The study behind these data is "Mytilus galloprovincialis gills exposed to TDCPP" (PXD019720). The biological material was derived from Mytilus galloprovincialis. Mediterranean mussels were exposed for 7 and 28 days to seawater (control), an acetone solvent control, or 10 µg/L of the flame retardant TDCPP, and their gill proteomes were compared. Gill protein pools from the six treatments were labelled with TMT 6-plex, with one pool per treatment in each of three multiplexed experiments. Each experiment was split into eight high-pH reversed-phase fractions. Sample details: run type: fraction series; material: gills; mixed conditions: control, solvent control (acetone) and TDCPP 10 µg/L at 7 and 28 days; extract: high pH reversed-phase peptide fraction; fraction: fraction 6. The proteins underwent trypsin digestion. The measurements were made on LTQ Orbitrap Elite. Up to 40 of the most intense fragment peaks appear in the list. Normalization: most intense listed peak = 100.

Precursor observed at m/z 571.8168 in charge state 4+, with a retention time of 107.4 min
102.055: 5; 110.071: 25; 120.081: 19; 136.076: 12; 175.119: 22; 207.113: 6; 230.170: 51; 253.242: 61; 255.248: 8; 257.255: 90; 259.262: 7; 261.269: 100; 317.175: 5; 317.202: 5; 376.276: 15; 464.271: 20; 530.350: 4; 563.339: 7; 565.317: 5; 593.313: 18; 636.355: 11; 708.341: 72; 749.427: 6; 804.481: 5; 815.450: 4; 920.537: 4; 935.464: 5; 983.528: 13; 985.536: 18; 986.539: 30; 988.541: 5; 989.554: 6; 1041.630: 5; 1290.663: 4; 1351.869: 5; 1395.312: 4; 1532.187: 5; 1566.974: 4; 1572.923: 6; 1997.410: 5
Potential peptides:
  (tmt)-SFEDINQYREQIK(tmt)R	probable, 90%
Chemical formula: C95[13C]8H164N26[15N]2O30; Precursor error: +0.2 ppm; Explained intensity: 34%; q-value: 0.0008; Observed mass: 2283.238 Da; Order not fixed by the main ion series: I5-N6, Q7-K13
Peak identities:
m/z 175.119: y1
m/z 317.202: b1
m/z 464.271: b2
m/z 593.313: b3
m/z 708.341: b4
m/z 935.464: b6
m/z 1041.630: y6-NH3
m/z 565.317: a3
m/z 102.055: imm E
m/z 120.081: imm F
m/z 136.076: imm Y
m/z 230.170: intact tag